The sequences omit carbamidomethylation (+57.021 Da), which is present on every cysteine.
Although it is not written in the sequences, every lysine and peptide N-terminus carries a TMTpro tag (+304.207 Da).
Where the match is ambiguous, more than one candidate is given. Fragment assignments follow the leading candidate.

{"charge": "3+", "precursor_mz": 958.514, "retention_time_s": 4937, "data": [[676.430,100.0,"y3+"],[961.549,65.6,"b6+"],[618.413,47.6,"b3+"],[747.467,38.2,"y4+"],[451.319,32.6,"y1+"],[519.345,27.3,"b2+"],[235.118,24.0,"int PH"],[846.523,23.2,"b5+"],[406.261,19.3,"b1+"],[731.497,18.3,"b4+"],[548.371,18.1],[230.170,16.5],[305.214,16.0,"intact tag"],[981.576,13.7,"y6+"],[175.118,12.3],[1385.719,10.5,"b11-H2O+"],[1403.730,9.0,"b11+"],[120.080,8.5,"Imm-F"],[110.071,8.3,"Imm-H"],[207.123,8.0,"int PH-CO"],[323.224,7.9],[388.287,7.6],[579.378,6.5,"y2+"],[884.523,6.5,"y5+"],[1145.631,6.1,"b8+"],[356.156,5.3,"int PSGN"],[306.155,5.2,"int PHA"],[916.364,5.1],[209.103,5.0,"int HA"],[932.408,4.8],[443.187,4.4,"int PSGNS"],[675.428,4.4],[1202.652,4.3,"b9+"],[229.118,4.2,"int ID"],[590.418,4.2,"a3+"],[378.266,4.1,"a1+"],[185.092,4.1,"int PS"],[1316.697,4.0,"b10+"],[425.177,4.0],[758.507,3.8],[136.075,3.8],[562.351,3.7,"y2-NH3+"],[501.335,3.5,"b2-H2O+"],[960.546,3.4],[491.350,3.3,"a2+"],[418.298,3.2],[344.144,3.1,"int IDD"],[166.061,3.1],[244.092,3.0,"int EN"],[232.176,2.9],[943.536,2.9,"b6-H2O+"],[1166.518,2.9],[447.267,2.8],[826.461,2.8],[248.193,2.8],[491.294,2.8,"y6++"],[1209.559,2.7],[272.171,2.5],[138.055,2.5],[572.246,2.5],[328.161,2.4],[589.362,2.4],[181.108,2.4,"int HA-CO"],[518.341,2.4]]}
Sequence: TLVIDDPSGNSFVENPHAPQK
Match confidence: 99%
Modified residues: only the fixed ones; Elemental formula: C115[13C]14H203N29[15N]4O40; Share of listed intensity explained: 81%; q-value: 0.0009; Species: Mus musculus; Observed mass: 2872.520 Da; Peptide ends: one end was not made by the enzyme

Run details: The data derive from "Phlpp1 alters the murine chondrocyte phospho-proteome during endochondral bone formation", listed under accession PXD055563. Biological source: Mus musculus. Conditions of this sample: material: chondrocytes; extract: total protein (unenriched); fraction: 01. enzyme=trypsin. Run on Orbitrap Fusion Lumos.